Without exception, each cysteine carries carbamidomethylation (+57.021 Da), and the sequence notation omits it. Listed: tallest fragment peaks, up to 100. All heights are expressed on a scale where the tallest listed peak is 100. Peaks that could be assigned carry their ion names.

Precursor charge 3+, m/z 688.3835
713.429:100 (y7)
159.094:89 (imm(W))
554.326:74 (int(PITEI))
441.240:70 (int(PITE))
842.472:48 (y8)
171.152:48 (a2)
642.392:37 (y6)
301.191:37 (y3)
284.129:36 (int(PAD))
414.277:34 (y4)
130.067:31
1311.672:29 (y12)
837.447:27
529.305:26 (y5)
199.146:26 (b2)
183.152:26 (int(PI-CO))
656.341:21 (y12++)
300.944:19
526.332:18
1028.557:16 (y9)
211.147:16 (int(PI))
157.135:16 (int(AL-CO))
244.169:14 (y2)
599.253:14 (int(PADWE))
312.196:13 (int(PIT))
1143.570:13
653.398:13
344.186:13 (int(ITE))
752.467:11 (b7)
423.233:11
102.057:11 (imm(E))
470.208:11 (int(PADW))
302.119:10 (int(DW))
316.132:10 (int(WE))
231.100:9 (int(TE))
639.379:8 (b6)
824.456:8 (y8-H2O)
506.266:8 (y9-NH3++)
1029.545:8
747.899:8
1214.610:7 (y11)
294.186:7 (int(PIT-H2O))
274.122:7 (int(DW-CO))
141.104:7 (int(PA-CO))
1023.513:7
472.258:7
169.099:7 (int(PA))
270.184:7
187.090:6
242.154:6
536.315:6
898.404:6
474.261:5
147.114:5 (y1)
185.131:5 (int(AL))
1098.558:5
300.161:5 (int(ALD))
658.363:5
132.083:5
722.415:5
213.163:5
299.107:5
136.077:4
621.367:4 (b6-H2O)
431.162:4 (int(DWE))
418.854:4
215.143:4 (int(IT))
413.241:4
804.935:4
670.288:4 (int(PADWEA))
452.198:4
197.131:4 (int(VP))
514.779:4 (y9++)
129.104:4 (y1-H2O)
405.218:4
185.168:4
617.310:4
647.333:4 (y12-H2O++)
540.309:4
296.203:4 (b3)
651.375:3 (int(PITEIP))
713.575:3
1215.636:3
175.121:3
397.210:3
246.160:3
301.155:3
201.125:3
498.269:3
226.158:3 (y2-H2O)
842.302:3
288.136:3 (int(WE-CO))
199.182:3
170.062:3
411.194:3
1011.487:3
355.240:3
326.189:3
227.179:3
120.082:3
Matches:
* VVPITEIPADWEALDIGPK [0.99]
PTMs: none; Precursor error: +14.5 ppm; Share of listed intensity explained: 76%; Cleavages seen: 14 of 18; From protein: Phosphoglycerate kinase (pgk, A0A1D2KJJ8)

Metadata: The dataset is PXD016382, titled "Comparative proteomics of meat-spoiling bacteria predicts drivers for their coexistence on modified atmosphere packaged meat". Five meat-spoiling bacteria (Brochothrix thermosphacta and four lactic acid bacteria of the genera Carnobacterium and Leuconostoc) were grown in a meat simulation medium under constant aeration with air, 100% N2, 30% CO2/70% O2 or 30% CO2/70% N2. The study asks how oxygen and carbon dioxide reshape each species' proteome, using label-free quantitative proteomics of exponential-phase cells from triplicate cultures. Sample details: material: bacterial cells; medium: meat simulation medium; time: exponential growth phase. The proteins had been digested by trypsin. How were the spectra acquired? On Q Exactive HF-X, using HCD.